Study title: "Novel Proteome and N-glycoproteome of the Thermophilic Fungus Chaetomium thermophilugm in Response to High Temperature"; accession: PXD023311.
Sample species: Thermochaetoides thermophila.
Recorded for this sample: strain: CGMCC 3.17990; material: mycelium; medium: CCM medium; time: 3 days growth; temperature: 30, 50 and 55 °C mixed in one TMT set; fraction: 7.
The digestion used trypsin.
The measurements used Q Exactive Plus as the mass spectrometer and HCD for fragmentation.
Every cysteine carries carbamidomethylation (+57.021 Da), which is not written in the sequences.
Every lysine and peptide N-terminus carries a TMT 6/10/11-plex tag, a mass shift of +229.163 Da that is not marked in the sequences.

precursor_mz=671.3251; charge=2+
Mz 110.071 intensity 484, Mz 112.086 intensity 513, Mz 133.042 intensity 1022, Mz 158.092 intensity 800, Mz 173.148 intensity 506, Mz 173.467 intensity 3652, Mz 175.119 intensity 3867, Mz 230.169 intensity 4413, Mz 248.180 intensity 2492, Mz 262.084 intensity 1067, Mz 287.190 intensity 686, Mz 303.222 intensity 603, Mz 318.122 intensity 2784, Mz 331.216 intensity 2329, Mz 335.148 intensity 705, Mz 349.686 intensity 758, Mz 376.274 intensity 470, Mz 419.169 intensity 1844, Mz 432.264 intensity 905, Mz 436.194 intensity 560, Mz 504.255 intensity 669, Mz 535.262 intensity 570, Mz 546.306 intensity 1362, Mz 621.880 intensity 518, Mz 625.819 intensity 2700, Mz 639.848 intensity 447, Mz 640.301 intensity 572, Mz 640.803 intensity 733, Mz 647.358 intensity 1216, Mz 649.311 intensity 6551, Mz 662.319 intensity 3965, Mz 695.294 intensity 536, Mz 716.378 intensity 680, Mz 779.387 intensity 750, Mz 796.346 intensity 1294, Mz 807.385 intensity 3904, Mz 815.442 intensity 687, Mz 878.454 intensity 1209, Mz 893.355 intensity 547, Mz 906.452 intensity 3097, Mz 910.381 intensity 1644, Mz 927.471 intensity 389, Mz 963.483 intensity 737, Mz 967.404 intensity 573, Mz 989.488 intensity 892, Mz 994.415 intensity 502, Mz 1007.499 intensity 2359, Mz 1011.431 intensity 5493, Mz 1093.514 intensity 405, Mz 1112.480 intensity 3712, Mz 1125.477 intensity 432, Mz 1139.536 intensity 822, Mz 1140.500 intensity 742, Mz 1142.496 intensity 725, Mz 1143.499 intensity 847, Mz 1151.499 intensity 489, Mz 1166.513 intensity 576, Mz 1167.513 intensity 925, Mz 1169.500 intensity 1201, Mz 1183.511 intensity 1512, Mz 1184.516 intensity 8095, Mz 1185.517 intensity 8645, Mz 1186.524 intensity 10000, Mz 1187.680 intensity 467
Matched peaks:
- y_8, 1011.431
- tag ion, 230.169
- p-H2O++, 662.319
- b_5, 807.385
- y_1, 175.119
- b_6, 906.452
- y_2-NH3, 318.122
- b_7, 1007.499
- b_1, 331.216
- y_3-NH3, 419.169
- y_7, 910.381
- b_3, 546.306
- y_6, 796.346
- b_4, 647.358
- a_6, 878.454
- immonium C(cam), 133.042
- b_2, 432.264
- b_7-H2O, 989.488
- y_1-NH3, 158.092
- a_5, 779.387
- y_2, 335.148
- a_1, 303.222
- y_4, 535.262
- y_3, 436.194
- y_7-NH3, 893.355
- y_5, 695.294
- immonium R-NH3, 112.086
- y_8-NH3, 994.415
Assignment: TTNTCVTCR [99%]
Molecular formula: C49[13C]4H93N16[15N]O19S2
Calculated mass: 1340.6380 Da
Matched intensity: 43%
Backbone bonds with an ion: 8 of 8
Protein: Zn(2)-C6 fungal-type domain-containing protein (CTHT_0050690, G0SD37)
Position in protein: 11-19